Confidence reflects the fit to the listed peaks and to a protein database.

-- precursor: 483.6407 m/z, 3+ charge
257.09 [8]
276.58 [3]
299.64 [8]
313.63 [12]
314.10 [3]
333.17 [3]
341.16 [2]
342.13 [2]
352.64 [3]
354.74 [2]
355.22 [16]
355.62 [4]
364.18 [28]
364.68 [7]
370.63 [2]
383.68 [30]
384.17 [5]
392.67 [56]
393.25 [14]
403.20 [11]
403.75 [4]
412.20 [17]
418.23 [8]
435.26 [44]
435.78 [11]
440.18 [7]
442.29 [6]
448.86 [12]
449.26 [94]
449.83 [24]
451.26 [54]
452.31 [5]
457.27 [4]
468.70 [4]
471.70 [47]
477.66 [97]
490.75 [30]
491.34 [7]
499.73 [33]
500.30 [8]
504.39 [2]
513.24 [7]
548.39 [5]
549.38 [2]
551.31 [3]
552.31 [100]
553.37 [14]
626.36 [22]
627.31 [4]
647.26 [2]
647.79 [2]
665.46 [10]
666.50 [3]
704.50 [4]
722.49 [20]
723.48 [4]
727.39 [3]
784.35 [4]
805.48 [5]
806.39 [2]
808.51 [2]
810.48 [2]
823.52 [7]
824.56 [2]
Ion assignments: 552.31 -> y(2), 477.66 -> precursor-H2O+++, 449.26 -> b(6)++, 392.67 -> b(5)++, 451.26 -> y(1), 499.73 -> b(7)++, 490.75 -> b(7)-H2O++, 383.68 -> b(5)-H2O++, 364.18 -> b(4)++, 626.36 -> b(3), 722.49 -> y(4), 412.20 -> y(5)++, 355.22 -> b(4)-H2O++, 553.37 -> y(2) 13C, 313.63 -> b(3)++, 403.20 -> y(5)-H2O++, 665.46 -> y(3), 257.09 -> b(2)++, 513.24 -> b(2), 823.52 -> y(5), 442.29 -> b(1), 805.48 -> y(5)-H2O, 452.31 -> y(1) 13C, 784.35 -> b(5), 627.31 -> b(3) 13C, 723.48 -> y(4) 13C, 666.50 -> y(3) 13C, 727.39 -> b(4), 806.39 -> y(5)-H2O 13C, 824.56 -> y(5) 13C
Suggested sequence: [+304.2071]-HALTGLTK[+304.2071] [very strong, 99%]
PTMs: a TMTpro tag on the N-terminus and a TMTpro tag on K8
Monoisotopic mass: 1447.9008 Da
Precursor error: -0.4 ppm
Matched intensity: 73%
Cleavages seen: 7 of 7
Measured neutral mass: 1447.900 Da
Order not shown by the fragments: none

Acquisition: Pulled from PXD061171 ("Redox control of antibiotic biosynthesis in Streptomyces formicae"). Species of origin: Streptomyces formicae. Proteins were cut into peptides with trypsin. Measured on Orbitrap Eclipse (CID). Fragments were measured at unit resolution, so match them within 0.5 m/z.